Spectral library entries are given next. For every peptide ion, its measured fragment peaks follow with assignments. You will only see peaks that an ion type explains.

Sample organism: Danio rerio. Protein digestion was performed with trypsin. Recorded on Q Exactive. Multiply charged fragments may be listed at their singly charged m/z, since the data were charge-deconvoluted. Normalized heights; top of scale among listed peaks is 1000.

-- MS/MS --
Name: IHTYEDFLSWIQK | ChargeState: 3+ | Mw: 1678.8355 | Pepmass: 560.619
|m/z|Intensity|Ion|
|:---|:---|:---|
|101.0712|87|Imm-Q|
|102.0552|111|Imm-E|
|110.0716|85|Imm-H|
|120.0808|1000|Imm-F|
|129.1021|126|y1-18|
|130.0863|59|y1-17|
|136.0751|60|Imm-Y|
|147.1123|137|y1|
|159.0915|220|Imm-W|
|173.1279|72|int. LS-28|
|201.1229|204|int. LS|
|242.1494|97|int. IQ|
|246.1234|83|int. SW-28|
|251.1502|246|b2|
|257.1607|102|y2-18|
|258.1437|211|y2-17|
|274.1183|228|int. SW|
|275.1711|151|y2|
|352.1980|93|b3|
|388.2549|136|y3|
|661.3666|586|y5|
|759.3298|413|b6|
|774.4499|131|y6|
|888.3809|128|b7-18|
|906.3907|218|b7|
Estimated confidence: 0.99

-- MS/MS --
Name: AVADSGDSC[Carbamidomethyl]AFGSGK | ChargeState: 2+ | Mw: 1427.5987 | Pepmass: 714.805
|m/z|Intensity|Ion|
|:---|:---|:---|
|129.1021|73|y1-18|
|143.1179|1000|a2|
|147.1126|53|y1|
|159.0763|84|int. AD-28|
|171.1127|816|b2|
|187.0713|128|int. AD|
|203.0663|38|int. DS|
|204.1340|111|y2|
|242.1496|130|b3|
|260.0870|33|int. DSG|
|274.1031|69|int. ADS|
|291.1652|66|y3|
|348.1874|242|y4|
|357.1780|31|b4|
|495.2568|178|y5|
|566.2939|120|y6|
|726.3230|114|y7|
|813.3522|256|y8|
|928.3804|104|y9|
|985.4000|275|y10|
|1072.4355|333|y11|
|1187.4613|294|y12|
|1240.4976|37|y13-18|
|1258.4944|400|y13|
Estimated confidence: 0.99

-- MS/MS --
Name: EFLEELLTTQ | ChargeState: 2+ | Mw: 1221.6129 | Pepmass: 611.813
|m/z|Intensity|Ion|
|:---|:---|:---|
|102.0554|47|a1|
|120.0809|161|Imm-F|
|130.0499|421|y1-17|
|147.0763|1000|y1|
|185.0923|54|int. TT-18|
|187.1440|115|int. LT-28|
|197.1289|41|int. LT-18|
|203.1022|41|int. TT|
|215.1389|131|int. LT|
|230.1133|83|y2-18|
|231.0962|43|y2-17|
|243.1335|221|int. LE|
|248.1240|489|y2|
|249.1236|288|a2|
|259.0923|62|int. EE|
|277.1183|173|b2|
|349.1719|58|y3|
|354.1667|40|int. LEE-18|
|372.1779|283|int. LEE|
|390.2043|88|b3|
|485.2621|92|int. LEEL|
|501.2319|83|b4-18|
|519.2426|41|b4|
|630.2741|55|b5-18|
|648.2855|53|b5|
|761.3737|81|b6|
Estimated confidence: 0.99